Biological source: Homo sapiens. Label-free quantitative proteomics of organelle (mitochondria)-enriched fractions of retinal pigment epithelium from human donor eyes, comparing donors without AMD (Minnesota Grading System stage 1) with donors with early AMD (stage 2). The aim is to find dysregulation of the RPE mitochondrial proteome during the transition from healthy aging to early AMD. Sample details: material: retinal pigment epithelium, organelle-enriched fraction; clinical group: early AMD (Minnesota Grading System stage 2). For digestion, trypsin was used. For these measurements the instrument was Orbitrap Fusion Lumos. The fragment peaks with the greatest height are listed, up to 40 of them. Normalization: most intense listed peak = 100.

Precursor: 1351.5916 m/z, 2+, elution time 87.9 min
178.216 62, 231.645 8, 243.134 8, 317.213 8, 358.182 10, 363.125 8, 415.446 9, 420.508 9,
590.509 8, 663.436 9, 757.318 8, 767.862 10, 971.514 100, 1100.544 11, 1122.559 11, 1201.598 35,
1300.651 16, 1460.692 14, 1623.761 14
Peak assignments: 317.213 -> y3+; 971.514 -> y11+; 1100.544 -> y12+; 1201.598 -> y13+; 1300.651 -> y14+; 1460.692 -> y15+; 1623.761 -> y16+
ID: MTEEPLM(ox)C(cam)AYC(cam)VTEPGAGSDVAGIK
Match confidence: 55%
Next best: M(ox)TEEPLMC(cam)AYC(cam)VTEPGAGSDVAGIK (35%)